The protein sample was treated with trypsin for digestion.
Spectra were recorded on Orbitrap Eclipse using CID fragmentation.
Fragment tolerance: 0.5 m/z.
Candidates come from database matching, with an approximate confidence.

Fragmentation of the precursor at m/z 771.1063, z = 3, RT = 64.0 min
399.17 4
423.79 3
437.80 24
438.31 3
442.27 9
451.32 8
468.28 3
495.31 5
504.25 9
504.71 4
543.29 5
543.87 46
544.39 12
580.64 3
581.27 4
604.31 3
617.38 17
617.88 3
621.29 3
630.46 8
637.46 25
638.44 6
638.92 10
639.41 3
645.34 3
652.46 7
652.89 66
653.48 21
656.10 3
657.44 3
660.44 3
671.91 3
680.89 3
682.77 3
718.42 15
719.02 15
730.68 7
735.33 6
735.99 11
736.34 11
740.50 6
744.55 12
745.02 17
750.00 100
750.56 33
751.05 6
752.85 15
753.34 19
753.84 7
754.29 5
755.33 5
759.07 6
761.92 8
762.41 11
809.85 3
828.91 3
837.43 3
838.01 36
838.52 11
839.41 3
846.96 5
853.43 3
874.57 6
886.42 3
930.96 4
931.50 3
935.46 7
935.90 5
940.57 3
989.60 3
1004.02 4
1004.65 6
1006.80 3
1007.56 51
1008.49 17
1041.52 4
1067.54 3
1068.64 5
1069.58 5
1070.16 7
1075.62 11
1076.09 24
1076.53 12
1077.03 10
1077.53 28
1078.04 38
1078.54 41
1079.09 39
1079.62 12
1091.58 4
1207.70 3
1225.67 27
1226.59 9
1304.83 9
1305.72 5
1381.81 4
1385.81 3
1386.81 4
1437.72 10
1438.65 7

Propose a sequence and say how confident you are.
- [TMTpro]-HK[TMTpro]PDFAPGTDWK[TMTpro] (prob. 99%)

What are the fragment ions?
437.80 [b2++], 442.27 [b1], 451.32 [y1], 504.25 [y6++], 543.87 [b4++], 617.38 [b5++], 637.46 [y2], 638.44 [y2 isotope], 652.89 [b6++], 838.01 [b10++], 853.43 [y4], 874.57 [b2], 989.60 [y6-H2O], 1007.56 [y6], 1008.49 [y6 isotope], 1068.64 [b4-H2O], 1078.54 [y7], 1207.70 [y8-H2O], 1225.67 [y8], 1226.59 [y8 isotope], 1304.83 [b6], 1305.72 [b6 isotope], 1437.72 [y10], 1438.65 [y10 isotope]

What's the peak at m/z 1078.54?
That peak, m/z 1078.54, is y7: the last 7 residues (APGTDWK), charge 1+.